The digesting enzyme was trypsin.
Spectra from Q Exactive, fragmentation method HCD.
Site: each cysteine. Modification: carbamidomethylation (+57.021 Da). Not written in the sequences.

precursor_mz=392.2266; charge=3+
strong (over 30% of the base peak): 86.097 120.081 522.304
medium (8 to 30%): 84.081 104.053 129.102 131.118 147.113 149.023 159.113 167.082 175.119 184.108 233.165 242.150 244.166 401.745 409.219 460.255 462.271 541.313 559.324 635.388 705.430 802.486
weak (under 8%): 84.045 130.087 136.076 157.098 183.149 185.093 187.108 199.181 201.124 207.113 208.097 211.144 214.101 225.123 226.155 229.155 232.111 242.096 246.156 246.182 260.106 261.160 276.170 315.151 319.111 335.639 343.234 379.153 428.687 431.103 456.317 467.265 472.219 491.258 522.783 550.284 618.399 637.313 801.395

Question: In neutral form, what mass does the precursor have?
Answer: Computed: 1173.658 Da. Method: (m/z − 1.00728) × 3.

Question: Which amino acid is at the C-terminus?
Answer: That is lysine (K).

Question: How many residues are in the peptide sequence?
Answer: A total of 10 residues.

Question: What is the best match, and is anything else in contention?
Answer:
1. LQMPSFKVPK (confidence 99%)

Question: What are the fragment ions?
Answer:
84.05: Q-17 immonium
84.08: K-17 immonium
86.10: L/I immonium
104.05: M immonium
120.08: F immonium
129.10: y(1)-18
130.09: y(1)-17
147.11: y(1)
157.10: internal-PS-28
167.08: internal-PS-18
185.09: internal-PS
225.12: b(2)-17
226.16: y(2)-18
232.11: internal-QM-28
242.15: b(2)
244.17: y(2)
260.11: internal-QM
276.17: internal-FK
343.23: y(3)
401.75: y(7)(2+)
460.26: internal-PSFK
462.27: internal-SFKV
467.27: y(8)(2+)
522.78: y(9)-17(2+)
559.32: internal-PSFKV
618.40: y(5)
705.43: y(6)
802.49: y(7)